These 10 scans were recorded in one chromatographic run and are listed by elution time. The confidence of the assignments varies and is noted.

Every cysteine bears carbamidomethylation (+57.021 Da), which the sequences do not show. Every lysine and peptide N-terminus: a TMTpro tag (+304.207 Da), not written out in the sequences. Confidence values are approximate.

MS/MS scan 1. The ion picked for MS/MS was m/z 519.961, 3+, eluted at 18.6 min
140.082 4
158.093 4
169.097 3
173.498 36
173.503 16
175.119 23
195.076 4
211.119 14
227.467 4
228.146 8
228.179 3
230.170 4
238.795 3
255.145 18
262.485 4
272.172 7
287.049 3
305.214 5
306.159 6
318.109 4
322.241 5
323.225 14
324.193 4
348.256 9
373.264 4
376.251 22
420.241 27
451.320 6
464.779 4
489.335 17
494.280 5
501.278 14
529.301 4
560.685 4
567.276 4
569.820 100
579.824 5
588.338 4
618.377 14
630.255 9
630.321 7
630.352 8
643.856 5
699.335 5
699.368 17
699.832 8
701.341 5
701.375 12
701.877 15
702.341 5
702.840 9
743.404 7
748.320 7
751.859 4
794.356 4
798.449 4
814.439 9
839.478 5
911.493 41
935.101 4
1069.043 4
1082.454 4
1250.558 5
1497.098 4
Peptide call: DARPALETQPR (confidence 99%)
Modified residues: only the fixed ones
Calculated monoisotopic mass: 1556.8595 Da
Explained intensity: 47%
Backbone bonds with an ion: 9 of 10
Taxon: Rattus norvegicus
Residues whose order the peaks leave open: A2-R3
Peak annotations:
y1: 175.119
y2: 272.172
y4: 501.278
y5: 630.321
y6: 743.404
y7: 814.439
y8: 911.493
y10++: 569.820
b1: 420.241
b3++: 324.193
b6++: 464.779
b7++: 529.301
b8++: 579.824
b9++: 643.856
y1-NH3: 158.093
y2-NH3: 255.145
b3-NH3: 630.352
b5-NH3: 798.449
int PA: 169.097
int AR: 228.146
tag ion: 305.214

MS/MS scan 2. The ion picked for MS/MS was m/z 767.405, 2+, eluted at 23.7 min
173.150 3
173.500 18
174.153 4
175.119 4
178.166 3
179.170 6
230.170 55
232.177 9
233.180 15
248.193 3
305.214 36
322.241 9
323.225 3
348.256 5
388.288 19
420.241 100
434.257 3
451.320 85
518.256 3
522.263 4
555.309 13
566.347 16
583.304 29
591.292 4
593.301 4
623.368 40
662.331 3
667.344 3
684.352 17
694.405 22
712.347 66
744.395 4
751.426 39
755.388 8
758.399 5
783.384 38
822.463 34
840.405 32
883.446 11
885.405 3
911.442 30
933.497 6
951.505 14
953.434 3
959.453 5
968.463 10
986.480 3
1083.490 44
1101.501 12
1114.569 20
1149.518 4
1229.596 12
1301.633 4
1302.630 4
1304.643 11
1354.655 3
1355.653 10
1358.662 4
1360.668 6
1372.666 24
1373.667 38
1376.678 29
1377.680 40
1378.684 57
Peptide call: DYEAGAGDK (confidence 99%)
Modified residues: only the fixed ones
Calculated monoisotopic mass: 1532.7968 Da
Explained intensity: 61%
Backbone bonds with an ion: 8 of 8
Taxon: Rattus norvegicus
Residues whose order the peaks leave open: none
Peak annotations:
y1: 451.320
y2: 566.347
y3: 623.368
y4: 694.405
y5: 751.426
y6: 822.463
y7: 951.505
y8: 1114.569
b1: 420.241
b2: 583.304
b3: 712.347
b4: 783.384
b5: 840.405
b6: 911.442
b7: 968.463
b8: 1083.490
y7-H2O: 933.497
a2: 555.309
a3: 684.352
a4: 755.388
a6: 883.446
parent-H2O++: 758.399
tag ion: 305.214

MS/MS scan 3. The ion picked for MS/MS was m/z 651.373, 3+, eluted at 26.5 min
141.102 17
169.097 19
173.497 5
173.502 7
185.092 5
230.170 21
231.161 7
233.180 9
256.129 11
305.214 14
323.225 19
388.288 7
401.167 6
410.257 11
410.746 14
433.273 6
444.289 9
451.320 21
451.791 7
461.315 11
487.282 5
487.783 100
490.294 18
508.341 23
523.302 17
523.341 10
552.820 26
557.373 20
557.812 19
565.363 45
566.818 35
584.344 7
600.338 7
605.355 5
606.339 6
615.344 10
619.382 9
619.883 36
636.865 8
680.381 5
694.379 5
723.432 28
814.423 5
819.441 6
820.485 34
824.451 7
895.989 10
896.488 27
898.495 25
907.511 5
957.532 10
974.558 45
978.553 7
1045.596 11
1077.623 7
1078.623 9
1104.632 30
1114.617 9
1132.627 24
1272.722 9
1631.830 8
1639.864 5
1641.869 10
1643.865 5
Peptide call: RLPSTDASPASGGK (confidence 99%)
Modified residues: only the fixed ones
Calculated monoisotopic mass: 1951.0984 Da
Explained intensity: 62%
Backbone bonds with an ion: 8 of 13
Residues whose order the peaks leave open: L2-D6, A10-S11
Peak annotations:
y1: 451.320
y2: 508.341
y3: 565.363
y5: 723.432
y6: 820.485
y6++: 410.746
y7: 907.511
y8: 978.553
b1: 461.315
b1++: 231.161
b6: 974.558
b6++: 487.783
b7: 1045.596
b7++: 523.302
b8: 1132.627
b8++: 566.818
b9++: 615.344
b11++: 694.379
b2-NH3: 557.373
b6-NH3: 957.532
b8-H2O: 1114.617
b8-H2O++: 557.812
b9-H2O++: 606.339
a8: 1104.632
int PA-CO: 141.102
int PA: 169.097
int PS: 185.092
int ASP: 256.129
int PSTD: 401.167
tag ion: 305.214

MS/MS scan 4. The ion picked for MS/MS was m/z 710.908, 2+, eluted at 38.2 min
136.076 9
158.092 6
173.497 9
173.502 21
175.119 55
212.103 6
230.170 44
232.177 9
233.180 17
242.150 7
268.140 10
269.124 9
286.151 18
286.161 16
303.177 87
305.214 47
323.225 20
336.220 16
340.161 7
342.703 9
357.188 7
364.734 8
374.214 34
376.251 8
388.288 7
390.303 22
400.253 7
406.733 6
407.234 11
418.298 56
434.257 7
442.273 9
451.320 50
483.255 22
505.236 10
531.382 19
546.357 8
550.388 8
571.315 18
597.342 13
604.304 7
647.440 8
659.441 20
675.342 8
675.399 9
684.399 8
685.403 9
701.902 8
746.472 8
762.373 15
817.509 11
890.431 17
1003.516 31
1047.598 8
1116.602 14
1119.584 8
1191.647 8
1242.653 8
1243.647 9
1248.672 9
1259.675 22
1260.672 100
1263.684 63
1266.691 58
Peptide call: LLQSATEAQR (confidence 99%)
Modified residues: only the fixed ones
Calculated monoisotopic mass: 1419.8006 Da
Explained intensity: 40%
Backbone bonds with an ion: 8 of 9
Taxon: Rattus norvegicus
Residues whose order the peaks leave open: T6-E7
Peak annotations:
y1: 175.119
y2: 303.177
y3: 374.214
y5: 604.304
y6: 675.342
y7: 762.373
y8: 890.431
y9: 1003.516
b1: 418.298
b2: 531.382
b3: 659.441
b4: 746.472
b5: 817.509
b7: 1047.598
y1-NH3: 158.092
y2-NH3: 286.151
y3-NH3: 357.188
a1: 390.303
parent-H2O++: 701.902
tag ion: 305.214

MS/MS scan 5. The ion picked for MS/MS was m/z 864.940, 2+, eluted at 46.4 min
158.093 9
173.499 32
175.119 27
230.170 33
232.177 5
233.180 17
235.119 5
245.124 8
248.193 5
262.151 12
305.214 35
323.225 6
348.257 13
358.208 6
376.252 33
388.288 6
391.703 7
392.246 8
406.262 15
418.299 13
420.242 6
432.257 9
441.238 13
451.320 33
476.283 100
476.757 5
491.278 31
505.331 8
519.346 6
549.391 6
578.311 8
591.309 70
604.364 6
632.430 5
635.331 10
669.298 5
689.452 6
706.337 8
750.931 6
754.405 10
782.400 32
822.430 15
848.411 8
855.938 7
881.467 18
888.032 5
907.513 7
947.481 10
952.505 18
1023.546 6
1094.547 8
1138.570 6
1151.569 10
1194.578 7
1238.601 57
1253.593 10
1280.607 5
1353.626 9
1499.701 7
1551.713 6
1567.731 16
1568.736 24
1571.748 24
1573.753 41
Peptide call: ADSGFVAADDTLSR (confidence 99%)
Modified residues: only the fixed ones
Calculated monoisotopic mass: 1727.8651 Da
Explained intensity: 58%
Backbone bonds with an ion: 12 of 13
Taxon: Rattus norvegicus
Residues whose order the peaks leave open: T11-L12
Peak annotations:
y1: 175.119
y2: 262.151
y4: 476.283
y5: 591.309
y6: 706.337
y8: 848.411
y9: 947.481
y10: 1094.547
y11: 1151.569
y12: 1238.601
y13: 1353.626
b1: 376.252
b2: 491.278
b3: 578.311
b4: 635.331
b5: 782.400
b6: 881.467
b7: 952.505
b8: 1023.546
b9: 1138.570
b10: 1253.593
y1-NH3: 158.093
y2-NH3: 245.124
y3-NH3: 358.208
a1: 348.257
a5: 754.405
parent-H2O++: 855.938
tag ion: 305.214

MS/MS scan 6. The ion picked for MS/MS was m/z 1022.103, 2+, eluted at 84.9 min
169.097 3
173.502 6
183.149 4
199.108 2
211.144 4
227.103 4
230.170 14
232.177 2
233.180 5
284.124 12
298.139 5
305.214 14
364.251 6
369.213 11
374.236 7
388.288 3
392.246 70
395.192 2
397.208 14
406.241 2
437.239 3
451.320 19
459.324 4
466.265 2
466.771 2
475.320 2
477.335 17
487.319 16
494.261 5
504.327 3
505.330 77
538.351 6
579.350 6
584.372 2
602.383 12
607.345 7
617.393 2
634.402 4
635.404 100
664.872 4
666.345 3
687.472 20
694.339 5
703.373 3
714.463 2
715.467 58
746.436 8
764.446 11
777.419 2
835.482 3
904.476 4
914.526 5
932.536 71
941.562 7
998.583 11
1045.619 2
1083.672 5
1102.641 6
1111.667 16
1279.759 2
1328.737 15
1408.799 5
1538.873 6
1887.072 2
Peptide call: SLPLPEGLPAEPSK (confidence 99%)
Modified residues: only the fixed ones
Calculated monoisotopic mass: 2042.1909 Da
Explained intensity: 88%
Backbone bonds with an ion: 12 of 13
Residues whose order the peaks leave open: P5-E6
Peak annotations:
y1: 451.320
y2: 538.351
y3: 635.404
y4: 764.446
y5: 835.482
y6: 932.536
y7: 1045.619
y8: 1102.641
y10: 1328.737
y10++: 664.872
y12: 1538.873
b1: 392.246
b2: 505.330
b3: 602.383
b4: 715.467
b6: 941.562
b7: 998.583
b8: 1111.667
b10: 1279.759
b11: 1408.799
y3-H2O: 617.393
y4-H2O: 746.436
y6-H2O: 914.526
y9-H2O++: 607.345
b2-H2O: 487.319
b3-H2O: 584.372
a1: 364.251
a2: 477.335
a4: 687.472
a8: 1083.672
int PA: 169.097
int LP-CO: 183.149
int PE-CO: 199.108
int LP: 211.144
int PE: 227.103
int PEG: 284.124
int PAE: 298.139
int PAEP: 395.192
int LPEG: 397.208
int PLPE: 437.239
int PLPEG: 494.261
tag ion: 305.214

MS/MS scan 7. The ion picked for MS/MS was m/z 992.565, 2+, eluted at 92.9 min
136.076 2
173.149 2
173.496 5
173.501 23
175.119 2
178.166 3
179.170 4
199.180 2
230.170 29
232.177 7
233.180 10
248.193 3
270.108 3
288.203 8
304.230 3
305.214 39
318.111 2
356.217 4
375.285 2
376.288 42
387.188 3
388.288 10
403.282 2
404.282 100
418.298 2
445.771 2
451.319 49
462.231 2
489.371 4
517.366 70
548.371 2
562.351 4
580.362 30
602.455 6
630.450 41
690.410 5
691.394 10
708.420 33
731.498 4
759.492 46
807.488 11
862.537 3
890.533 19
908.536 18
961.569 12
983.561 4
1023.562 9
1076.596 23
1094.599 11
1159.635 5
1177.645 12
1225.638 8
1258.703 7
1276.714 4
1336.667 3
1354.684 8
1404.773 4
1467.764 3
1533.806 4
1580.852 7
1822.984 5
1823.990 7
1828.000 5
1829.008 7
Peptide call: VLIEMADTVQEK (confidence 99%)
Modified residues: only the fixed ones
Calculated monoisotopic mass: 1983.1208 Da
Explained intensity: 81%
Backbone bonds with an ion: 11 of 11
Taxon: Rattus norvegicus
Residues whose order the peaks leave open: none
Peak annotations:
y1: 451.319
y2: 580.362
y3: 708.420
y4: 807.488
y5: 908.536
y6: 1023.562
y7: 1094.599
y8: 1225.638
y9: 1354.684
y10: 1467.764
y11: 1580.852
b1: 404.282
b2: 517.366
b3: 630.450
b4: 759.492
b5: 890.533
b6: 961.569
b7: 1076.596
b8: 1177.645
b9: 1276.714
b10: 1404.773
b11: 1533.806
y2-H2O: 562.351
y3-H2O: 690.410
y3-NH3: 691.394
y9-H2O: 1336.667
b8-H2O: 1159.635
b9-H2O: 1258.703
a1: 376.288
a2: 489.371
a3: 602.455
a4: 731.498
a5: 862.537
parent-H2O++: 983.561
int MAD: 318.111
int LIE: 356.217
int ADTV: 387.188
tag ion: 305.214

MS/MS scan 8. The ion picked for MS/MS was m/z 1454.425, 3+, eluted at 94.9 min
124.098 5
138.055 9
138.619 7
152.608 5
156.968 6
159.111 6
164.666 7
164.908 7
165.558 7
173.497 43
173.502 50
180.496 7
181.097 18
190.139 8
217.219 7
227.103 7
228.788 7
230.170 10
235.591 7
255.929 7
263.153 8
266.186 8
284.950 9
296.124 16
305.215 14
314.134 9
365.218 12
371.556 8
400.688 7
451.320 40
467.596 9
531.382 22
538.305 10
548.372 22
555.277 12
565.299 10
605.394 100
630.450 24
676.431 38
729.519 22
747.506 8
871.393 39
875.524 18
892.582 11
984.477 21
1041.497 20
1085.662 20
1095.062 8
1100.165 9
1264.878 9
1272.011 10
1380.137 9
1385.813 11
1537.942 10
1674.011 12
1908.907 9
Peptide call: FCSGDLGPESVLPDTQLLDPM[Oxidation]LAEAPTTPLAQAPGK (confidence 60%)
Peak annotations:
y1: 451.320
y3: 605.394
y4: 676.431
y6: 875.524
y8: 1085.662
b5: 871.393
b6: 984.477
b7: 1041.497
int PES-H2O: 296.124
int PES: 314.134
int PDTQL: 555.277
tag ion: 305.215

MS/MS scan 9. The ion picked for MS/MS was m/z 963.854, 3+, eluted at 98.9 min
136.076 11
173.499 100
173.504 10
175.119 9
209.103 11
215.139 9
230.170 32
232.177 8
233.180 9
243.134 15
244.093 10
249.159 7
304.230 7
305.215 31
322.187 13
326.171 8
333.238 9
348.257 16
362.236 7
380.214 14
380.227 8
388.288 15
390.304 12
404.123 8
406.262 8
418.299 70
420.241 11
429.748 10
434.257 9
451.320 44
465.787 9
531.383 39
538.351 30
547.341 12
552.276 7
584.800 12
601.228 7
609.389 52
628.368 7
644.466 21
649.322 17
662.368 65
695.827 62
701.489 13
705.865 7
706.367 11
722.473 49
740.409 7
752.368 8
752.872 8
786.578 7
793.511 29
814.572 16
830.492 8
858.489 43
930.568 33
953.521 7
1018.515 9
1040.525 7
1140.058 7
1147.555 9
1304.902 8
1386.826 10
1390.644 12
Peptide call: LEDPVCENEILETLHAIASK (confidence 99%)
Modified residues: only the fixed ones
Calculated monoisotopic mass: 2888.5451 Da
Explained intensity: 51%
Backbone bonds with an ion: 14 of 19
Residues whose order the peaks leave open: P4-V5, N8-E9, L11-L14
Peak annotations:
y1: 451.320
y2: 538.351
y3: 609.389
y4: 722.473
y5: 793.511
y6: 930.568
y6++: 465.787
y10: 1386.826
b1: 418.299
b2: 547.341
b3: 662.368
b5: 858.489
b6: 1018.515
b7: 1147.555
b9: 1390.644
y9-H2O++: 628.368
a1: 390.304
a5: 830.492
int HA: 209.103
int TL: 215.139
int EI: 243.134
int EN: 244.093
int LHA: 322.187
int CEN: 404.123
tag ion: 305.215

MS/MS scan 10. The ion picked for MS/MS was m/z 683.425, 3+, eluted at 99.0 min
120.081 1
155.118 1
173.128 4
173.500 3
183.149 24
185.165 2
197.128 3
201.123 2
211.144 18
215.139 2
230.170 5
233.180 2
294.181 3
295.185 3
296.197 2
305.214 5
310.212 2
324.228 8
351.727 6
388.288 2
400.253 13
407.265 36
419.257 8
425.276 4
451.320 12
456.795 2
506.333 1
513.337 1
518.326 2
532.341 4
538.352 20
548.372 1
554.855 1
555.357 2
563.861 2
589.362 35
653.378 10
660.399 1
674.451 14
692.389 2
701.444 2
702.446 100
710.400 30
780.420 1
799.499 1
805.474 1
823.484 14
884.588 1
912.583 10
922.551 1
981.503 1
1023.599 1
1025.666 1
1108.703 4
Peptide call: NLGIPILTVLGDSK (confidence 99%)
Modified residues: only the fixed ones
Calculated monoisotopic mass: 2047.2538 Da
Explained intensity: 77%
Backbone bonds with an ion: 13 of 13
Taxon: Rattus norvegicus
Residues whose order the peaks leave open: none
Peak annotations:
y1: 451.320
y2: 538.352
y3: 653.378
y4: 710.400
y5: 823.484
y6: 922.551
y7: 1023.599
b1: 419.257
b2: 532.341
b3: 589.362
b4: 702.446
b5: 799.499
b6: 912.583
b7: 1025.666
y4-H2O: 692.389
y5-H2O: 805.474
b8-H2O: 1108.703
a4: 674.451
a6: 884.588
int TV-CO: 173.128
int IP-CO: 183.149
int LT-H2O: 197.128
int TV: 201.123
int IP: 211.144
int LT: 215.139
int IPI: 324.228
int PILT: 425.276
tag ion: 305.214

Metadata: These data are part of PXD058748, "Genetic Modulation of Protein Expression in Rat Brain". The sample originates from Rattus norvegicus. Conditions of this sample: material: whole brain. Proteolysis was carried out with trypsin. The peptide ions were fragmented by HCD; the mass spectrometer was Orbitrap Fusion.